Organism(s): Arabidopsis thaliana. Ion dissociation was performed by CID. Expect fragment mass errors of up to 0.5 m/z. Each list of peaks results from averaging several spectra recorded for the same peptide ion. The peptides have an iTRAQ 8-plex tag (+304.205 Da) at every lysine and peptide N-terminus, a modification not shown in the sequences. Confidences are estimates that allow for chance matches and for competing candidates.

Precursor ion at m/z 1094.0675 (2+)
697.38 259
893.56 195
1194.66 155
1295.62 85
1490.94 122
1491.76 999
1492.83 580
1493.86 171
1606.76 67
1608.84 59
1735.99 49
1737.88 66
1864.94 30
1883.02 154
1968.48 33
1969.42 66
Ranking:
  FEDPAEGEDTLVEK, 90%
Chemical formula: C82[13C]14H151N21[15N]2O34
Backbone bonds with an ion: 5 of 13
Source protein: V-type proton ATPase catalytic subunit A (VHA-A, O23654)
Taxon: Arabidopsis thaliana
Residues the ladder does not order: P4-E6, G7-D9, T10-K14
Assignments:
1491.76: y11+
1492.83: y11+ iso1
893.56: y5+
1194.66: y8+
1606.76: y12+
1735.99: y13+